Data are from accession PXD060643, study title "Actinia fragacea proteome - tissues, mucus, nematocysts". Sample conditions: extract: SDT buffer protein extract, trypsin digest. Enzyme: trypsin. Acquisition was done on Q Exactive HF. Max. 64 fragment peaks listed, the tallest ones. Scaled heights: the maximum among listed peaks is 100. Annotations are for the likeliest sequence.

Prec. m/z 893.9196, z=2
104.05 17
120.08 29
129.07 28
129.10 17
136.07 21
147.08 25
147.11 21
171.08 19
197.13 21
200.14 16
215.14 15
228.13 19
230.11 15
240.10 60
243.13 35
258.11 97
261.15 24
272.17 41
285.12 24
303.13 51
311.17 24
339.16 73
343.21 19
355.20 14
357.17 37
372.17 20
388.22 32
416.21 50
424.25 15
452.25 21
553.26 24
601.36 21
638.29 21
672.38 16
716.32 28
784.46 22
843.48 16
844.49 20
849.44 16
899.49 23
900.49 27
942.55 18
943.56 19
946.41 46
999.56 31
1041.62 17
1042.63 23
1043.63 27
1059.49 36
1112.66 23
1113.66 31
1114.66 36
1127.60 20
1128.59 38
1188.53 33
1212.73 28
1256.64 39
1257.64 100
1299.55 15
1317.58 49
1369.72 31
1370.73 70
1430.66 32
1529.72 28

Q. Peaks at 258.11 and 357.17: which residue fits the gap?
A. The distance between the peaks is 99.06, which fits the residue mass of valine (V), 99.07.

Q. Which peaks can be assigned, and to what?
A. 147.11 is y1, 261.15 is y2, 553.26 is y4, 716.32 is y5, 946.41 is y7, 1059.49 is y8, 1188.53 is y9, 1317.58 is y10, 1430.66 is y11, 1529.72 is y12, 258.11 is b2, 357.17 is b3, 129.10 is y1-H2O, 1299.55 is y10-H2O, 240.10 is b2-H2O, 339.16 is b3-H2O, 452.25 is b4-H2O, 230.11 is a2, 372.17 is LEE internal, 136.07 is imm Y

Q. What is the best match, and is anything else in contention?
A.
* EQVLEELTEYYENK (99%)
Probably mixed in: STNIIEEVDLTNLAPR, charge 2, m/z 892.97; its peaks: 272.17 is y2, 303.13 is b3, 343.21 is y3, 416.21 is b4, 784.46 is y7, 899.49 is y8, 1127.60 is y10, 1256.64 is y11, 1369.72 is y12